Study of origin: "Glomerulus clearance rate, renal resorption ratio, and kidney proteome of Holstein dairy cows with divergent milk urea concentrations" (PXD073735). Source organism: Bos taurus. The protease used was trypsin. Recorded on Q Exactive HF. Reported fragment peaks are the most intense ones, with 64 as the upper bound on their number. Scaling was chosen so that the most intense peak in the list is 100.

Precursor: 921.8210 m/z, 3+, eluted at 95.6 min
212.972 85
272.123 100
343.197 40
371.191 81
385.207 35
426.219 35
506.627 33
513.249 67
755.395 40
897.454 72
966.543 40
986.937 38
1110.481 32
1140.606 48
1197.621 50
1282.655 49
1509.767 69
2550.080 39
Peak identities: y4 at 426.219, y5 +S at 513.249, y9 at 966.543, y12 +SND at 1282.655, y14 +NL at 1509.767, y14²⁺ at 755.395, y17²⁺ +ANV at 897.454, b3 +GVD at 272.123, b4 +V at 371.191, a4 at 343.197
Best hit: GVDVIIEMLANVNLSNDLNLLSHGGR - high, 90%
PTMs: none
Elemental formula: C118H199N35O39S
Theoretical neutral mass: 2762.4385 Da
Intensity explained: 62%
Backbone bonds with an ion: 8 of 25
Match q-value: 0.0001
Source protein: Zeta-crystallin (CRYZ, O97764)
Location: 217-242
Residues whose order the peaks leave open: G1-D3, I5-L9, A10-V12, N13-L14, S15-D17, L18-L21, H23-R26